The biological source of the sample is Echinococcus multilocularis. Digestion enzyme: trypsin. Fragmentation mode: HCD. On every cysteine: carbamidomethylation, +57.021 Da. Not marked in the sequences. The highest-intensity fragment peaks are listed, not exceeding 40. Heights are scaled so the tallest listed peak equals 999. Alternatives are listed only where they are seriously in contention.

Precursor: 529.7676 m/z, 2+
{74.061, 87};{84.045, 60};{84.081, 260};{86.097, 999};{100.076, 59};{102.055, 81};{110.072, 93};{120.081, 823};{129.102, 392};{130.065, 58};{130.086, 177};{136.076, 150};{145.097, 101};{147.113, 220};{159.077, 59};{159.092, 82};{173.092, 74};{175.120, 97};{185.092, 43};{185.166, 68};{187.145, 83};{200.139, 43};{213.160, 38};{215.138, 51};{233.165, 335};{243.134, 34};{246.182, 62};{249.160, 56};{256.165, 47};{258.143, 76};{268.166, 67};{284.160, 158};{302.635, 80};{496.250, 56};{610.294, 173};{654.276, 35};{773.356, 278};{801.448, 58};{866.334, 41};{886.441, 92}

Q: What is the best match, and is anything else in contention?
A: ATIYNSSFR
Confidence in the match: 99%
Runners-up: -

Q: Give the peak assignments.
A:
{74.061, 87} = imm T;{84.045, 60} = none;{84.081, 260} = none;{86.097, 999} = imm L/I;{100.076, 59} = none;{102.055, 81} = none;{110.072, 93} = none;{120.081, 823} = imm F;{129.102, 392} = none;{130.065, 58} = none;{130.086, 177} = none;{136.076, 150} = imm Y;{145.097, 101} = a2;{147.113, 220} = none;{159.077, 59} = none;{159.092, 82} = none;{173.092, 74} = b2;{175.120, 97} = y1;{185.092, 43} = none;{185.166, 68} = none;{187.145, 83} = int TI-CO;{200.139, 43} = none;{213.160, 38} = none;{215.138, 51} = int TI;{233.165, 335} = none;{243.134, 34} = none;{246.182, 62} = none;{249.160, 56} = none;{256.165, 47} = none;{258.143, 76} = none;{268.166, 67} = b3-H2O;{284.160, 158} = none;{302.635, 80} = none;{496.250, 56} = y4;{610.294, 173} = y5;{654.276, 35} = none;{773.356, 278} = y6;{801.448, 58} = none;{866.334, 41} = none;{886.441, 92} = y7